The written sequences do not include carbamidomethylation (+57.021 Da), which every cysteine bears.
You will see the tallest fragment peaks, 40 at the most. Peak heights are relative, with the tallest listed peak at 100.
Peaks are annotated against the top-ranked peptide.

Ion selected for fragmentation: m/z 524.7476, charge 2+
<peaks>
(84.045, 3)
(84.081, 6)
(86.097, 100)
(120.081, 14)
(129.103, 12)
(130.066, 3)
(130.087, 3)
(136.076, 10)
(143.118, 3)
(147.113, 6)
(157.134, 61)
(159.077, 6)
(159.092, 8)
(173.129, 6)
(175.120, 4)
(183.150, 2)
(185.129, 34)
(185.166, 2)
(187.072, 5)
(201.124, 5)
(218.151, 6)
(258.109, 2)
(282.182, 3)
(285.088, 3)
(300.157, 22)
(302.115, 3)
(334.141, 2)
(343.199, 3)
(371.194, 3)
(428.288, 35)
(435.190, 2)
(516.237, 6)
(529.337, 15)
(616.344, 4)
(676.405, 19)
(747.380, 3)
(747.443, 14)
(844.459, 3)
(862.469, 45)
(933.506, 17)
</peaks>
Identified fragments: 175.120 is y1+ +R, 616.344 is y5+, 747.380 is y6+ +M, 302.115 is b2+ +WD, 300.157 is y5-NH3++, 516.237 is parent-NH3++, 84.045 is immonium E-H2O, 86.097 is immonium L/I, 159.092 is immonium W
Proposed sequence: WDMAEQLR
Confidence: 90%
Modifications: none
Calculated monoisotopic mass: 1047.4808 Da
Bond coverage: 3 of 7
Probable second peptide in the scan: LADAFTPLAK [z=2] - 147.113 is y1+, 185.129 is b2+, 218.151 is y2+, 371.194 is b4+, 428.288 is y4+, 529.337 is y5+, 676.405 is y6+, 747.443 is y7+, 862.469 is y8+, 933.506 is y9+

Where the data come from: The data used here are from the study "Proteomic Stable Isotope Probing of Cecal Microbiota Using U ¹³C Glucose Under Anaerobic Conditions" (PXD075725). Sample conditions: organism: mouse cecal microbiota; treatment: 100% U-13C glucose labelling; medium: deoxygenated M9 medium with 0.3 g/L sodium thioglycolate; setting: anaerobic incubation. The peptides result from digestion with trypsin. Spectra were recorded on Orbitrap Fusion Lumos using HCD fragmentation.